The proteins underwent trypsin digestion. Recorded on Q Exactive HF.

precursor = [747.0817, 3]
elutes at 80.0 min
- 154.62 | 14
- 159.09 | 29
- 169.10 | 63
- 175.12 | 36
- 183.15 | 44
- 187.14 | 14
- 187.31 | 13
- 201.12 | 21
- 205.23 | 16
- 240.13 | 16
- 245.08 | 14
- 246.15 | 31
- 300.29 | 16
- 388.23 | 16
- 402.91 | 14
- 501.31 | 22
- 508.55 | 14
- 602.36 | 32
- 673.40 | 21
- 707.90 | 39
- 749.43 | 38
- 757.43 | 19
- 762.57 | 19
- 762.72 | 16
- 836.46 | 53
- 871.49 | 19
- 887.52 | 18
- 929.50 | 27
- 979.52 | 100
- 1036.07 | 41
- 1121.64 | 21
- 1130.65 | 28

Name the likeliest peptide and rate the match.
APITDEVVNGLKDTIGKLEAR
Assignment confidence: confident

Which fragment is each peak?
979.52 y18++, 169.10 b2, 1036.07 y19++, 707.90 y13++, 175.12 y1, 246.15 y2, 1130.65 y10, 673.40 y6, 871.49 y16++, 757.43 y14++, 887.52 y8, 245.08 int. DE

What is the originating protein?
Adenylate kinase (ADK1, A0A1L9UN09), residues 2 to 22.

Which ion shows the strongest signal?
Identity of m/z 979.52: y18++ - the last 18 residues (TDEVVNGLKDTIGKLEAR), charge 2+.

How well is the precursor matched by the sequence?
Calculation gives m/z 747.0813, hence an error of +0.6 ppm.